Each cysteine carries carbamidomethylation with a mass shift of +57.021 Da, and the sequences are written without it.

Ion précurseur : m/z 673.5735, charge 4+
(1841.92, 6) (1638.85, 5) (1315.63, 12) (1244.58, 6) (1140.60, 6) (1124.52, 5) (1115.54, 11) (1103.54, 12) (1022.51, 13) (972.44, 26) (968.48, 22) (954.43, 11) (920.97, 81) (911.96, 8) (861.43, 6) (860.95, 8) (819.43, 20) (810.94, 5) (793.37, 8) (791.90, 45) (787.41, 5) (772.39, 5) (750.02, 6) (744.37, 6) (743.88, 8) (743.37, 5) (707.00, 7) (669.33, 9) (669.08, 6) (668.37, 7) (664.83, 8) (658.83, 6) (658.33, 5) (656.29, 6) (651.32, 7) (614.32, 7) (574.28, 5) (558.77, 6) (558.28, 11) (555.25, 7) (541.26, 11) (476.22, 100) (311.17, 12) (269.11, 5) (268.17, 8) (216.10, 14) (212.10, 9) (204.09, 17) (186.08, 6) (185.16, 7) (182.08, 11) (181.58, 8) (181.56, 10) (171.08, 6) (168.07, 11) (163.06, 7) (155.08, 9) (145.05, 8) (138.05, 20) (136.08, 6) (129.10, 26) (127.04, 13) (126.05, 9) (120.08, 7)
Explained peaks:
| m/z | ion |
|---|---|
| 791.90 | y15++ |
| 972.44 | b9 |
| 968.48 | y9 |
| 216.10 | b2 |
| 1315.63 | y12 |
| 1115.54 | y10 |
| 558.28 | y10++ |
| 954.43 | b9-H2O |
| 182.08 | y1 |
| 669.33 | precursor-NH3++++ |
| 268.17 | int(PGI) |
| 555.25 | b10++ |
| 120.08 | imm(F) |
| 1244.58 | y11 |
| 136.08 | imm(Y) |
| 658.83 | y12++ isotope |
| 669.08 | precursor-H2O++++ |
| 743.37 | y14++ |
| 658.33 | y12++ |
| 269.11 | y2 |
| 574.28 | b5 |
First choice: TNTKESSSHHPGIAEFPSRGKSSSY (0.90)
Modified residues: none; Chemical formula: C114H175N35O41; Calculated monoisotopic mass: 2690.2685 Da; Matched intensity: 30%; Source protein: Fibrinogen alpha chain (FGA, P02671); Organism: Homo sapiens; Observed mass: 2690.265 Da; Residues the ladder does not order: T1-N2, T3-E5, S6-H9, G12-I13, P17-S23

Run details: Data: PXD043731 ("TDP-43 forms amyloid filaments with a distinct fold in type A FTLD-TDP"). The analysed material came from Homo sapiens. Cleavage enzyme: chymotrypsin. Fragmentation by HCD; spectra measured on Orbitrap Eclipse.